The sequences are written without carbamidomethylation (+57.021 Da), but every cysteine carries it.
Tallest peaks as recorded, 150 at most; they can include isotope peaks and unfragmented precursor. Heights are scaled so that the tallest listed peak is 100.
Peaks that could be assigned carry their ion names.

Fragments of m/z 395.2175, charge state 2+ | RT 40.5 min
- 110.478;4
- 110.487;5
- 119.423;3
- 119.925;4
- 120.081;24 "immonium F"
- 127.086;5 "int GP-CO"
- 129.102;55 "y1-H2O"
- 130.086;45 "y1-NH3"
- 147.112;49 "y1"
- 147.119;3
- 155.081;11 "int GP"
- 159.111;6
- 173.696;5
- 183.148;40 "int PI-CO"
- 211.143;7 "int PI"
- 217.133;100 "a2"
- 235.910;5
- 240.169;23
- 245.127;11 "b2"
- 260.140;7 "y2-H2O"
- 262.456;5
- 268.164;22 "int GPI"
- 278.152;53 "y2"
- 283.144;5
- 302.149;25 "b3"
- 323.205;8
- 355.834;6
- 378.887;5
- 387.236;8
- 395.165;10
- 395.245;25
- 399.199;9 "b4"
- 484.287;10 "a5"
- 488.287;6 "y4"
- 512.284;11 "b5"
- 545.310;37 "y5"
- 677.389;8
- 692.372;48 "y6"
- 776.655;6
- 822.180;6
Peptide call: PFGPIMK (medium, 80%) / PFGPLMK (very low, 20%)
Measured neutral mass: 788.420 Da

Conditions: The sample is from Homo sapiens. enzyme=trypsin. For these spectra the fragmentation method was HCD.